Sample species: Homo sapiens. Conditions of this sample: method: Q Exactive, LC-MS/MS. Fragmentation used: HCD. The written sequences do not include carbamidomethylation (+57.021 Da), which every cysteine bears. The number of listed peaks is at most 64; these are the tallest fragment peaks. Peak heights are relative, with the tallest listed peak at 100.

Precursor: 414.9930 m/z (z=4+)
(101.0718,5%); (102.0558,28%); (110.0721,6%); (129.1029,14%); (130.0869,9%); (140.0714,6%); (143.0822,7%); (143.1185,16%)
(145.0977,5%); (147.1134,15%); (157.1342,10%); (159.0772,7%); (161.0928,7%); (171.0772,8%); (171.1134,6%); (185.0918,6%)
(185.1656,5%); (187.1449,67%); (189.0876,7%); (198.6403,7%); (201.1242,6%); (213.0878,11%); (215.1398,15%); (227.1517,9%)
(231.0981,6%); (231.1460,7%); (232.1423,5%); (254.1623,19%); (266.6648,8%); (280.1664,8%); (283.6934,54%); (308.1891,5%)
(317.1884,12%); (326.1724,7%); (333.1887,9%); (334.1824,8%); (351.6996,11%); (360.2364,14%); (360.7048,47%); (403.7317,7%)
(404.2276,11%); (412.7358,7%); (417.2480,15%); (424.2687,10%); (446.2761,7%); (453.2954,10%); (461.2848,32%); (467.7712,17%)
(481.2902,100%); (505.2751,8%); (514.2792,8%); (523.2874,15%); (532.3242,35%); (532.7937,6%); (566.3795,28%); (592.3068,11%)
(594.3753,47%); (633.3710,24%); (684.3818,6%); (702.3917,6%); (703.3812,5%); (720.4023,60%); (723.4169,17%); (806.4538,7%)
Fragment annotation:
102.0558  imm. E
129.1029  y1-H2O+
130.0869  y1-NH3+
143.1185  int VA-CO
147.1134  y1+
159.0772  int TG
161.0928  int ST-CO
171.0772  int ST-H2O
171.1134  int VA
187.1449  int TI-CO
189.0876  int ST
201.1242  int IS
213.0878  int ET-H2O
215.1398  int TI
231.0981  int ET
231.1460  y4++
232.1423  b5-H2O++
254.1623  b2+
266.6648  y5++
317.1884  y6++
351.6996  y7-H2O++
360.2364  y3+
360.7048  y7++
403.7317  b8-H2O++
404.2276  b8-NH3++
412.7358  b8++
417.2480  y8++
424.2687  b4+
453.2954  a5+
461.2848  y4+
467.7712  y9++
481.2902  b5+
523.2874  y10-H2O++
532.3242  y5+
566.3795  a6+
594.3753  b6+
633.3710  y6+
703.3812  y7-NH3+
720.4023  y7+
723.4169  b7+
806.4538  b8-H2O+
Leading candidate: PRVAGLETISTATGRK
Probability correct: 99%
Other candidates: nothing close
Mods: none
Protein match: Delta(14)-sterol reductase TM7SF2 (TM7SF2, O76062)
Protein positions: 321-336
Protein's organism: Homo sapiens
Neutral mass: 1655.943 Da